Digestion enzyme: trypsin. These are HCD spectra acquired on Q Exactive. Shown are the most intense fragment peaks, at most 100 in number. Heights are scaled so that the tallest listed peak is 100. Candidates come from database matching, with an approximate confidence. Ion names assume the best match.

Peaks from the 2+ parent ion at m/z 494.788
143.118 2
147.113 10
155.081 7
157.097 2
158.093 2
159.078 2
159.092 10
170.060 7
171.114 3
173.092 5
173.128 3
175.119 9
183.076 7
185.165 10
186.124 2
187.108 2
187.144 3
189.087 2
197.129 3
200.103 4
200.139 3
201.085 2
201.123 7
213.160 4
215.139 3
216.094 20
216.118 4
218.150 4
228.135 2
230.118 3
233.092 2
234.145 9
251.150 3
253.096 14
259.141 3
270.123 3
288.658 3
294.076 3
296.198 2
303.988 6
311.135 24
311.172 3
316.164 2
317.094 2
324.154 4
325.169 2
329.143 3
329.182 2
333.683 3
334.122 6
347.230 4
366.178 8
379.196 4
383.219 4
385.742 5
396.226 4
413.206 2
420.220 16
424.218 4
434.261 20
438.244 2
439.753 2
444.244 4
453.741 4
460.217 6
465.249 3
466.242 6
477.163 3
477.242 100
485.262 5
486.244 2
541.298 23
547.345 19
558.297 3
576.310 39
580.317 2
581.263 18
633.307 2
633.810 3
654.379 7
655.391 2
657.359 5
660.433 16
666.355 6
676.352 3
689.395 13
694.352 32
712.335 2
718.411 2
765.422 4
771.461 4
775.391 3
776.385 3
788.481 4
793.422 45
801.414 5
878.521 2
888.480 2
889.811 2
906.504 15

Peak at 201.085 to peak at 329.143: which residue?
The match is glutamine (Q): gap 128.058, residue mass 128.059.

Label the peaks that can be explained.
147.113: y1+; 173.092: a2+; 183.076: b2-H2O+; 201.085: b2+; 234.145: y2+; 311.135: b3-H2O+; 329.143: b3+; 347.230: y3+; 385.742: y7-H2O++; 424.218: b4-H2O+; 434.261: y4+; 547.345: y5+; 660.433: y6+; 771.461: y7-NH3+; 788.481: y7+

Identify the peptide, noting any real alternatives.
1. EAQLLSLSK	99%
Likely co-fragmented peptide: SQIHDIVLVGGSTR [z=3] - 175.119: y1+; 329.182: b3+; 420.220: y4+; 466.242: b4+; 477.242: y5+; 576.310: y6+; 689.395: y7+; 694.352: b6+; 793.422: b7+; 906.504: b8+